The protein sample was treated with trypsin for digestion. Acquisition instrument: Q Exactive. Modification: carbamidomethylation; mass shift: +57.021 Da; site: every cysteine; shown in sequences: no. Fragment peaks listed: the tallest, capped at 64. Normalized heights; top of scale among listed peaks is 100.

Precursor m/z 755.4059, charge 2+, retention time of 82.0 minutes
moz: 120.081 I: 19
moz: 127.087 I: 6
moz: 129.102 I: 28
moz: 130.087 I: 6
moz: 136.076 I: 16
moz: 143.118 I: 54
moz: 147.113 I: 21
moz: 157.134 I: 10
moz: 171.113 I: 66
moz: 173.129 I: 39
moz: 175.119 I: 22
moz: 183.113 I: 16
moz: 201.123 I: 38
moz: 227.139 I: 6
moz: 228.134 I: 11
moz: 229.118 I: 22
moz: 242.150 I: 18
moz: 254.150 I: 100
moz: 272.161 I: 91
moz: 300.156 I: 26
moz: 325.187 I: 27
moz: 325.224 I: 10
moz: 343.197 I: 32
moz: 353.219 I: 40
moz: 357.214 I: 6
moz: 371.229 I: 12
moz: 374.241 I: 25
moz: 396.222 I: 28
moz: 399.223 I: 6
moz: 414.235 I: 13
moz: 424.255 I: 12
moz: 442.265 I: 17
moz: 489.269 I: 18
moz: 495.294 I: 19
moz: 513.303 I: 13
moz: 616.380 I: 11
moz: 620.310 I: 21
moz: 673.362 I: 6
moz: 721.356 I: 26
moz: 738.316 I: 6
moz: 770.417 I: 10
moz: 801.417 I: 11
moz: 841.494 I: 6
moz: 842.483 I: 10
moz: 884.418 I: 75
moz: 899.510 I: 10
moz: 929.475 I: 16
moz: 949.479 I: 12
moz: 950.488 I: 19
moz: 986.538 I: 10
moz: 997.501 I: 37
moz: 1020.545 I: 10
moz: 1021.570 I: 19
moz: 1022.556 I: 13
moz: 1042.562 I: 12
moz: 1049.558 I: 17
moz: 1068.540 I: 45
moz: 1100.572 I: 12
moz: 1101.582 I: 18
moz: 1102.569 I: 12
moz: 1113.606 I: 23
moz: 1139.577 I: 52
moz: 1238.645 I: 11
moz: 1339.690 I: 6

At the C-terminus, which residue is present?
The residue is lysine (K).

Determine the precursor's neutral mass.
1508.797 Da. Working: subtract the proton mass 1.00728 from the m/z, then multiply by 2.

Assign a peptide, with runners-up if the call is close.
- AVTVAAIYTMDNIK | 0.99

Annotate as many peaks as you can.
254.15 = b3-H2O, 272.16 = b3, 884.42 = y7, 171.11 = b2, 143.12 = a2, 1139.58 = y10, 1068.54 = y9, 353.22 = b4-H2O, 173.13 = internal VT-CO, 201.12 = internal VT, 997.50 = y8, 343.20 = internal TVAA, 129.10 = y1-H2O, 721.36 = y6, 374.24 = y3, 147.11 = y1, 620.31 = y5, 495.29 = b6-H2O, 489.27 = y4, 242.15 = internal VAA, 442.27 = b5, 136.08 = imm. Y, 183.11 = internal VT-H2O, 513.30 = b6, 371.23 = b4, 424.26 = b5-H2O, 228.13 = internal NI, 1238.65 = y11, 130.09 = y1-NH3, 357.21 = y3-NH3, 1339.69 = y12

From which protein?
Membrane protein involved in aromatic hydrocarbon degradation (Pden_0590, A1AZK8), residues 327 to 340.